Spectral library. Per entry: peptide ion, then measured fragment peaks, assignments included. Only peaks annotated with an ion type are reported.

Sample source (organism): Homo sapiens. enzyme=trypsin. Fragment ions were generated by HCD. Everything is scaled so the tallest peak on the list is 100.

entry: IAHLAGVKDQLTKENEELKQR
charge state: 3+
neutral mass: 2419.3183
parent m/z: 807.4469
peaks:
m/z: 101.071 | I: 7 (imm. Q)
m/z: 102.055 | I: 7 (imm. E)
m/z: 110.072 | I: 85 (imm. H)
m/z: 157.133 | I: 7 (a2)
m/z: 175.119 | I: 20 (y1)
m/z: 209.103 | I: 20 (int(AH))
m/z: 223.155 | I: 25 (int(HL-CO))
m/z: 230.149 | I: 5 (int(TK))
m/z: 242.149 | I: 5 (int(QL))
m/z: 244.092 | I: 8 (int(DQ))
m/z: 251.150 | I: 30 (int(HL))
m/z: 303.178 | I: 11 (y2)
m/z: 304.177 | I: 19 (b3-H2O)
m/z: 322.187 | I: 100 (b3)
m/z: 393.223 | I: 6 (int(AHLA))
m/z: 407.275 | I: 9 (a4)
m/z: 431.271 | I: 8 (y3)
m/z: 435.273 | I: 13 (b4)
m/z: 471.254 | I: 8 (int(VKDQ))
m/z: 506.307 | I: 9 (b5)
m/z: 544.354 | I: 17 (y4)
m/z: 563.326 | I: 5 (b6)
m/z: 637.835 | I: 6 (y10(2+))
m/z: 662.392 | I: 5 (b7)
m/z: 673.397 | I: 12 (y5)
m/z: 749.889 | I: 5 (y12-NH3(2+))
m/z: 758.399 | I: 7 (y12(2+))
m/z: 802.433 | I: 9 (y6)
m/z: 815.914 | I: 5 (y13(2+))
m/z: 879.973 | I: 15 (y14(2+))
m/z: 899.449 | I: 5 (y7-NH3)
m/z: 916.482 | I: 23 (y7)
m/z: 929.995 | I: 5 (b17-H2O(2+))
m/z: 958.012 | I: 19 (y16(2+))
m/z: 984.528 | I: 6 (y17-H2O(2+))
m/z: 985.032 | I: 13 (y17-NH3(2+))
m/z: 993.535 | I: 44 (y17(2+))
m/z: 1027.504 | I: 5 (y8-H2O)
m/z: 1028.504 | I: 5 (y8-NH3)
m/z: 1041.553 | I: 7 (y18-NH3(2+))
m/z: 1045.525 | I: 34 (y8)
m/z: 1050.083 | I: 21 (y18(2+))
m/z: 1173.624 | I: 18 (y9)
m/z: 1274.670 | I: 22 (y10)
m/z: 1387.737 | I: 5 (y11)
Certainty: 99%

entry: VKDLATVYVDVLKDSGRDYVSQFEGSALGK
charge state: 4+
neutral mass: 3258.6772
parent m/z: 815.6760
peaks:
m/z: 120.081 | I: 4 (imm. F)
m/z: 129.102 | I: 100 (y1-H2O)
m/z: 136.076 | I: 18 (imm. Y)
m/z: 147.113 | I: 4 (y1)
m/z: 173.128 | I: 3 (int(TV-CO))
m/z: 201.123 | I: 10 (int(TV))
m/z: 204.134 | I: 12 (y2)
m/z: 228.170 | I: 15 (b2)
m/z: 229.118 | I: 8 (int(DL))
m/z: 300.155 | I: 5 (int(DLA))
m/z: 317.219 | I: 5 (y3)
m/z: 343.197 | I: 10 (b3)
m/z: 401.202 | I: 5 (int(DLAT))
m/z: 527.319 | I: 4 (b5)
m/z: 532.309 | I: 6 (y6)
m/z: 628.363 | I: 4 (b6)
m/z: 661.355 | I: 5 (y7)
m/z: 727.437 | I: 5 (b7)
m/z: 808.419 | I: 6 (y8)
m/z: 811.428 | I: 4 (precursor-NH3(4+))
m/z: 811.676 | I: 5 (precursor-NH3(4+) isotope)
m/z: 845.092 | I: 5 (y23(3+))
m/z: 845.424 | I: 10 (y23(3+) isotope)
m/z: 850.915 | I: 6 (y16(2+))
m/z: 878.111 | I: 4 (y24(3+))
m/z: 908.428 | I: 10 (y17(2+))
m/z: 911.799 | I: 10 (y25(3+))
m/z: 912.131 | I: 18 (y25(3+) isotope)
m/z: 935.479 | I: 16 (y26(3+))
m/z: 972.478 | I: 10 (y18(2+))
m/z: 973.171 | I: 4 (y27(3+))
m/z: 1011.518 | I: 21 (y28(3+))
m/z: 1023.512 | I: 6 (y10)
m/z: 1029.021 | I: 7 (y19(2+))
m/z: 1029.522 | I: 10 (y19(2+) isotope)
m/z: 1078.556 | I: 4 (y20(2+))
m/z: 1104.593 | I: 5 (b10)
m/z: 1136.067 | I: 9 (y21(2+))
m/z: 1185.604 | I: 9 (y22(2+))
m/z: 1267.142 | I: 12 (y23(2+))
m/z: 1267.634 | I: 21 (y12-H2O)
m/z: 1316.683 | I: 4 (y24(2+))
m/z: 1367.196 | I: 3 (y25(2+))
Certainty: 99%

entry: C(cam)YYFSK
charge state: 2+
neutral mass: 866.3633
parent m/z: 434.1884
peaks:
m/z: 120.081 | I: 39 (imm. F)
m/z: 129.102 | I: 100 (y1-H2O)
m/z: 130.086 | I: 31 (y1-NH3)
m/z: 133.043 | I: 35 (a1)
m/z: 136.075 | I: 69 (imm. Y)
m/z: 147.112 | I: 51 (y1)
m/z: 216.134 | I: 15 (y2-H2O)
m/z: 234.144 | I: 59 (y2)
m/z: 283.143 | I: 12 (int(YF-CO))
m/z: 296.106 | I: 73 (a2)
m/z: 299.140 | I: 7 (int(YY-CO))
m/z: 311.139 | I: 9 (int(YF))
m/z: 324.100 | I: 14 (b2)
m/z: 327.132 | I: 9 (int(YY))
m/z: 381.213 | I: 34 (y3)
m/z: 425.182 | I: 5 (precursor-H2O(2+))
m/z: 487.163 | I: 8 (b3)
m/z: 544.274 | I: 33 (y4)
m/z: 707.334 | I: 12 (y5)
Certainty: 98%

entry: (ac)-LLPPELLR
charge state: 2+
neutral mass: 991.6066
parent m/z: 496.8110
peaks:
m/z: 128.107 | I: 3 (a1)
m/z: 156.102 | I: 3 (b1)
m/z: 175.119 | I: 5 (y1)
m/z: 183.150 | I: 4 (int(LP-CO))
m/z: 195.113 | I: 1 (int(PP))
m/z: 211.144 | I: 2 (int(LP))
m/z: 227.103 | I: 1 (int(PE))
m/z: 269.186 | I: 5 (b2)
m/z: 314.195 | I: 19 (y5(2+))
m/z: 324.155 | I: 2 (int(PPE))
m/z: 340.188 | I: 2 (int(PEL))
m/z: 362.721 | I: 100 (y6(2+))
m/z: 401.287 | I: 6 (y3)
m/z: 530.330 | I: 6 (y4)
m/z: 550.323 | I: 2 (int(PPELL))
m/z: 627.383 | I: 63 (y5)
m/z: 706.423 | I: 2 (y6-H2O)
m/z: 707.408 | I: 5 (y6-NH3)
m/z: 724.435 | I: 93 (y6)
m/z: 837.519 | I: 3 (y7)
Certainty: 99%